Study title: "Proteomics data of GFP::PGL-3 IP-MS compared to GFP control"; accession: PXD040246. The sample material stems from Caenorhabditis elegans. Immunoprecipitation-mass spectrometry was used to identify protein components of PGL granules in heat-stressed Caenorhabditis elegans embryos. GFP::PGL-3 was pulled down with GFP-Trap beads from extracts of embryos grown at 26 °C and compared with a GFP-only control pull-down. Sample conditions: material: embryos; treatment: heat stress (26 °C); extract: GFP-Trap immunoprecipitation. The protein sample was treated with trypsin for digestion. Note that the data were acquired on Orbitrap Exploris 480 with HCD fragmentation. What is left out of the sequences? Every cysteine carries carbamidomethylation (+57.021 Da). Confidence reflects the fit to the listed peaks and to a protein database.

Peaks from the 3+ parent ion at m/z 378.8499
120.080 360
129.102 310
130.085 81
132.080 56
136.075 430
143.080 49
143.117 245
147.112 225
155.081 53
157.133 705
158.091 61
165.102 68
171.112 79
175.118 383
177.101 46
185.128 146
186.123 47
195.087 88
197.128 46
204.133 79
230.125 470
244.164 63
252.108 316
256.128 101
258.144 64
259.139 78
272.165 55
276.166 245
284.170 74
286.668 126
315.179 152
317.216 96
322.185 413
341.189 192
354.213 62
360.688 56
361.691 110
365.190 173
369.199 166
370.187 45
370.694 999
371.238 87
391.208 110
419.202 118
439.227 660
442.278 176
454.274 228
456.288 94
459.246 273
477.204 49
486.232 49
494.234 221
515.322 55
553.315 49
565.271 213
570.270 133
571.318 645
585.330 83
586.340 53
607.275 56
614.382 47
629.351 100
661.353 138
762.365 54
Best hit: NHLEAMYTR (0.99)
Modifications: none
Monoisotopic mass: 1133.5288 Da
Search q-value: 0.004
Source protein: Eukaryotic translation initiation factor 3 subunit A (egl-45, P34339)
Neutral mass: 1133.528 Da
Residues whose order the peaks leave open: N1-H2
Peaks accounted for:
y1	175.118
y2	276.166
y3	439.227
y4	570.270
b2	252.108
b3	365.190
b4	494.234
b5	565.271
y1-NH3	158.091
y2-NH3	259.139
b4-NH3	477.204
immonium Y	136.075